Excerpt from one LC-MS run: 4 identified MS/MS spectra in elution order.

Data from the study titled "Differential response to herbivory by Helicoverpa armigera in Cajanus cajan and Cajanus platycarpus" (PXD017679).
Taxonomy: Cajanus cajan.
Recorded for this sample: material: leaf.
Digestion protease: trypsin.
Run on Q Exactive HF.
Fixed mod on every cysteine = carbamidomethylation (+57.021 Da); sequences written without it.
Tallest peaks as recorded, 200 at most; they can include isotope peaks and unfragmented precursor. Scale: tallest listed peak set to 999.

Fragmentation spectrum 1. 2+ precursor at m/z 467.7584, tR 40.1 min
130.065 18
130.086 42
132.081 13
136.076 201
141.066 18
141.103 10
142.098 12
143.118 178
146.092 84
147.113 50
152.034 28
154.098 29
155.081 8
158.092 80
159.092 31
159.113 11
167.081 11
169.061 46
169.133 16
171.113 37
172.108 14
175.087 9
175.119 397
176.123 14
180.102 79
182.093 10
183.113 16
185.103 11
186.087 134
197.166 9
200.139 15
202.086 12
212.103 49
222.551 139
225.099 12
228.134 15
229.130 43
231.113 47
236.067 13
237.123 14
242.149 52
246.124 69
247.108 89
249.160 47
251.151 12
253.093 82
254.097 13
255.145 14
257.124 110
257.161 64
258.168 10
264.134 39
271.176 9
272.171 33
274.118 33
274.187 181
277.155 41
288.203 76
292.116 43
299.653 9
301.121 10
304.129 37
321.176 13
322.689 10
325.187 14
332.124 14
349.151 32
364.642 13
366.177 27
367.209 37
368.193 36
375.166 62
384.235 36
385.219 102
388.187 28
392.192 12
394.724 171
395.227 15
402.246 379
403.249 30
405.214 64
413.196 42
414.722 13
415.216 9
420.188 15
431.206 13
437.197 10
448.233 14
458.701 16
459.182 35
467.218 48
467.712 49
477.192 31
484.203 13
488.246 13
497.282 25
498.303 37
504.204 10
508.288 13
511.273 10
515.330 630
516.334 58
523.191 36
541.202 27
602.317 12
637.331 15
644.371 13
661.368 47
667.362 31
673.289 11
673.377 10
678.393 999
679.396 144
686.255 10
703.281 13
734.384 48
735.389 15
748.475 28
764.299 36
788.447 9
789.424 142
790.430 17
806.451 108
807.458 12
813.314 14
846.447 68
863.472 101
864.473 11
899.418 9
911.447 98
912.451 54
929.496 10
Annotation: {"175.119": "y(1) +R", "274.187": "y(2) +V", "402.246": "y(3) +Q", "515.330": "y(4) +L", "258.168": "y(4)^2+", "678.393": "y(5) +Y", "806.451": "y(6) +Q", "863.472": "y(7) +G", "257.124": "b(3) +AGQ", "420.188": "b(4) +Y", "158.092": "y(1)-NH3", "257.161": "y(2)-NH3", "384.235": "y(3)-H2O", "385.219": "y(3)-NH3", "498.303": "y(4)-NH3", "661.368": "y(5)-NH3", "789.424": "y(6)-NH3", "846.447": "y(7)-NH3", "229.130": "a(3)", "392.192": "a(4)", "186.087": "int. GQ", "200.139": "int. QV-CO", "228.134": "int. QV", "242.149": "int. LQ", "249.160": "int. YL-CO", "277.155": "int. YL", "349.151": "int. GQY", "405.214": "int. QYL", "136.076": "imm(Y)", "176.123": "y(1) M+1", "403.249": "y(3) M+1", "516.334": "y(4) M+1", "679.396": "y(5) M+1", "790.430": "y(6)-NH3 M+1", "807.458": "y(6) M+1", "864.473": "y(7) M+1"}
Top candidate: AGQYLQVR
Assignment confidence: 99%
PTMs: none
Elemental formula: C41H67N13O12

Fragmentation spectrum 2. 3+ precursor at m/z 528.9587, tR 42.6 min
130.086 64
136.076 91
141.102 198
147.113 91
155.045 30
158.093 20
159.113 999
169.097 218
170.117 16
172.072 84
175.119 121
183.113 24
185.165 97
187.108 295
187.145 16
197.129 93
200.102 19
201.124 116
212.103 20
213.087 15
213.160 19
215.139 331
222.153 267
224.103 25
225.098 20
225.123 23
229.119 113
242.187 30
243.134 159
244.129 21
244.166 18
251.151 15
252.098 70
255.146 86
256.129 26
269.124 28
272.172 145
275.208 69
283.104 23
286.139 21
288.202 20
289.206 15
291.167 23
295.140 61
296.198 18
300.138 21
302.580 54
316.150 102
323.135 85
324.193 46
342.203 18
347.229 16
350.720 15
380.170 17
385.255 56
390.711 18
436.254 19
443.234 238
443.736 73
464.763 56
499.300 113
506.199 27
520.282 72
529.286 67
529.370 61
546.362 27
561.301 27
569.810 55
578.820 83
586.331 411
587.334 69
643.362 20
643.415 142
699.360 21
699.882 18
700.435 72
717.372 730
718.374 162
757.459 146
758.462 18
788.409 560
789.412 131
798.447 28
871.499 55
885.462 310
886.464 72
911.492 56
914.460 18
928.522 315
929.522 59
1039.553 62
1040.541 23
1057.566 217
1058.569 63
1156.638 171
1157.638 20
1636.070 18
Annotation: {"147.113": "y(1) +K", "275.208": "y(2) +K", "546.362": "y(5) +GTI", "643.415": "y(6) +P", "700.435": "y(7) +G", "350.720": "y(7)^2+", "757.459": "y(8) +G", "871.499": "y(9) +N", "436.254": "y(9)^2+", "928.522": "y(10) +G", "464.763": "y(10)^2+", "1057.566": "y(11) +E", "1156.638": "y(12) +V", "578.820": "y(12)^2+", "699.882": "y(14)^2+ +EI", "187.108": "b(2) +SV", "316.150": "b(3) +E", "130.086": "y(1)-NH3", "911.492": "y(10)-NH3", "1039.553": "y(11)-H2O", "1040.541": "y(11)-NH3", "520.282": "y(11)-H2O^2+", "569.810": "y(12)-H2O^2+", "169.097": "b(2)-H2O", "159.113": "a(2)", "212.103": "int. GGP", "256.129": "int. PGT", "286.139": "int. VEG", "324.193": "int. VEI-H2O", "342.203": "int. VEI", "758.462": "y(8) M+1", "929.522": "y(10) M+1", "1058.569": "y(11) M+1", "1157.638": "y(12) M+1"}
Top candidate: SVEIVEGNGGPGTIKK
Assignment confidence: 99%
PTMs: none
Elemental formula: C68H117N19O24
Likely co-fragmented peptide: GNPAMSNLPR [z=2] - b(2) 172.072, y(1) 175.119, b(3) 269.124, y(2) 272.172, y(3) 385.255, y(4) 499.300, y(5) 586.331, y(6) 717.372, y(7) 788.409, y(8) 885.462

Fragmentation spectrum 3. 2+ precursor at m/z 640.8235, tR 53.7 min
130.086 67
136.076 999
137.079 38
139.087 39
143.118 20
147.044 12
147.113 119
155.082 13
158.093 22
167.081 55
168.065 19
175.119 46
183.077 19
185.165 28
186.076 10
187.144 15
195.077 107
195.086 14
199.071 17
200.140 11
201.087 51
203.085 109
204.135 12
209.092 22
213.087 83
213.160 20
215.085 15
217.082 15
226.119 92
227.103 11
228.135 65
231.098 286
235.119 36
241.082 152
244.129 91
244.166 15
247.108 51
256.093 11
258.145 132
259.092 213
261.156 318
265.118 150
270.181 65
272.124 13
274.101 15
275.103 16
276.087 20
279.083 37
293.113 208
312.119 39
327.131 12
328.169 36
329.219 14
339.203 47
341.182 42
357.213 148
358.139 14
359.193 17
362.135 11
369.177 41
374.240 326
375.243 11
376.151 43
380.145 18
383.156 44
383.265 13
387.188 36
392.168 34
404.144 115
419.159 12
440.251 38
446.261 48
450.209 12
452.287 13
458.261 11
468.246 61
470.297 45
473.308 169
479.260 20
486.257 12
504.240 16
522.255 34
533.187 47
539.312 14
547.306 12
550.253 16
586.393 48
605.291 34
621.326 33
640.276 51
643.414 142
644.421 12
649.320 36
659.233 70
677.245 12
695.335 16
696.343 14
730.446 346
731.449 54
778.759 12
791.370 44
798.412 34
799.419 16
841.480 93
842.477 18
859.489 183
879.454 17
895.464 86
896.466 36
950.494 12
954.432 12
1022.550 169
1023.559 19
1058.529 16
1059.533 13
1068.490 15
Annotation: {"147.113": "y(1) +K", "261.156": "y(2) +N", "374.240": "y(3) +L", "473.308": "y(4) +V", "586.393": "y(5) +L", "643.414": "y(6) +G", "730.446": "y(7) +S", "859.489": "y(8) +E", "1022.550": "y(9) +Y", "259.092": "b(2) +EE", "130.086": "y(1)-NH3", "244.129": "y(2)-NH3", "357.213": "y(3)-NH3", "841.480": "y(8)-H2O", "241.082": "b(2)-H2O", "404.144": "b(3)-H2O", "533.187": "b(4)-H2O", "677.245": "b(6)-H2O", "231.098": "a(2)", "185.165": "int. LV-CO", "199.071": "int. ES-H2O", "200.140": "int. LN-CO", "213.160": "int. LV", "217.082": "int. ES", "228.135": "int. LN", "256.093": "int. ESG-H2O", "258.145": "int. SGL", "265.118": "int. EY-CO", "270.181": "int. GLV", "274.101": "int. ESG", "275.103": "int. EY-H2O", "293.113": "int. EY", "362.135": "int. YES-H2O", "380.145": "int. YES", "383.265": "int. GLVL", "387.188": "int. ESGL", "136.076": "imm(Y)", "137.079": "imm(Y) M+1", "375.243": "y(3) M+1", "644.421": "y(6) M+1", "731.449": "y(7) M+1", "842.477": "y(8)-H2O M+1", "1023.559": "y(9) M+1"}
Top candidate: EEYESGLVLNK
Assignment confidence: 99%
PTMs: none
Elemental formula: C56H89N13O21

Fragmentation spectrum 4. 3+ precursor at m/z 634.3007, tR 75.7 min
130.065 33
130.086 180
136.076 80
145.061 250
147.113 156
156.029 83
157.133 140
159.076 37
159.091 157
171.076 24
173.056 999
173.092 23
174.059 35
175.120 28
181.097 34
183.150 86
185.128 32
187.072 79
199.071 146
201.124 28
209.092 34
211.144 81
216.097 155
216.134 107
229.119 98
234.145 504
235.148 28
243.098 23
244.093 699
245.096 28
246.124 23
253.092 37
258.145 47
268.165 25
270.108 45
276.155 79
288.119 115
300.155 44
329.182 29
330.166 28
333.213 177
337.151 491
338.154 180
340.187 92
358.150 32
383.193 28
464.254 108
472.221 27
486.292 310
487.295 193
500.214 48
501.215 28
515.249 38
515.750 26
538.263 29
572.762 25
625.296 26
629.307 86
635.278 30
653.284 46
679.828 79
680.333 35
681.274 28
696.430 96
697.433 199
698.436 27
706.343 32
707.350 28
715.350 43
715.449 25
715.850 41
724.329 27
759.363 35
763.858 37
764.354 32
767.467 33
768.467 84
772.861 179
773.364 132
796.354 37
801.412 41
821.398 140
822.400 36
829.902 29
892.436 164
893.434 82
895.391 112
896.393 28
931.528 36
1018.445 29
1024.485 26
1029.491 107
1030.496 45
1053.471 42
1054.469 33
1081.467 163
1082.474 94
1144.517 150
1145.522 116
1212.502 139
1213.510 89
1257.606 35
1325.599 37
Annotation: {"147.113": "y(1) +K", "234.145": "y(2) +S", "333.213": "y(3) +V", "464.254": "y(4) +M", "821.398": "y(7) +NGW", "892.436": "y(8) +A", "1029.491": "y(9) +H", "515.249": "y(9)^2+", "1144.517": "y(10) +D", "572.762": "y(10)^2+", "1257.606": "y(11) +L", "629.307": "y(11)^2+", "679.828": "y(12)^2+ +T", "715.350": "y(13)^2+ +A", "772.861": "y(14)^2+ +D", "173.056": "b(2) +DG", "244.093": "b(3) +A", "130.086": "y(1)-NH3", "216.134": "y(2)-H2O", "706.343": "y(13)-H2O^2+", "763.858": "y(14)-H2O^2+", "145.061": "a(2)", "216.097": "a(3)", "157.133": "int. AI-CO", "159.076": "int. DA-CO", "173.092": "int. AT", "185.128": "int. AI", "187.072": "int. DA", "201.124": "int. ID-CO", "229.119": "int. ID", "253.092": "int. DH", "270.108": "int. DAT-H2O", "288.119": "int. DAT", "300.155": "int. AID", "330.166": "int. TLD", "358.150": "int. NGW", "159.091": "imm(W)", "174.059": "b(2) M+1", "235.148": "y(2) M+1", "245.096": "b(3) M+1", "515.750": "y(9)^2+ M+1", "680.333": "y(12)^2+ M+1", "715.850": "y(13)^2+ M+1", "764.354": "y(14)-H2O^2+ M+1", "773.364": "y(14)^2+ M+1", "822.400": "y(7) M+1", "893.434": "y(8) M+1", "1030.496": "y(9) M+1", "1145.522": "y(10) M+1"}
Top candidate: DGAIDATLDHANGWMVSK
Assignment confidence: 99%
PTMs: none
Elemental formula: C81H125N23O28S